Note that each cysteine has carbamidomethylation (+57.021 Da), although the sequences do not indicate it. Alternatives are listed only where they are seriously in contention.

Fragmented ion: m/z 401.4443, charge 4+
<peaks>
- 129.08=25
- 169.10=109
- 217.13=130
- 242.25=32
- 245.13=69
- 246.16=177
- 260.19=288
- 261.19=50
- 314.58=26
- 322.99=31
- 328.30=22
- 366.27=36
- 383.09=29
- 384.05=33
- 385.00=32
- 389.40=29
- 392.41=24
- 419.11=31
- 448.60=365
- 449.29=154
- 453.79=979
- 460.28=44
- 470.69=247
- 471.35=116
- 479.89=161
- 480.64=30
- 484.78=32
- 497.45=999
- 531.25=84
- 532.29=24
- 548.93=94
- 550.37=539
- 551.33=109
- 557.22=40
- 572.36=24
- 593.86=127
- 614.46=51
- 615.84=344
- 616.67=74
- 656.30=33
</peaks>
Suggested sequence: LMMMHANNREDIK (high, 99%)
Modifications: none
Calculated mass: 1601.7476 Da
Precursor mass error: +0.3 ppm
Intensity explained: 63%
Cleavages seen: 6 of 12
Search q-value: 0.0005
Species: Chlamydomonas reinhardtii
Observed mass: 1601.748 Da
Order not shown by the fragments: H5-R9, E10-D11, I12-K13
Annotation: [(260.19, "y2"), (548.93, "y9^2"), (614.46, "y10^2"), (453.79, "y11^3"), (497.45, "y12^3"), (245.13, "b2"), (550.37, "b9^2"), (448.60, "b11^3"), (129.08, "y1-18"), (242.25, "y2-18"), (471.35, "y8-18^2"), (217.13, "a2")]

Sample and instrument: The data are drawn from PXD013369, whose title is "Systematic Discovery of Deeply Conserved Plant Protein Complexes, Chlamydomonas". Source species: Chlamydomonas reinhardtii. Conditions of this sample: run type: fraction series; material: whole cells; fraction: 50. Proteins were digested with trypsin. Peptides were fragmented with CID. Fragment tolerance: 0.5 m/z.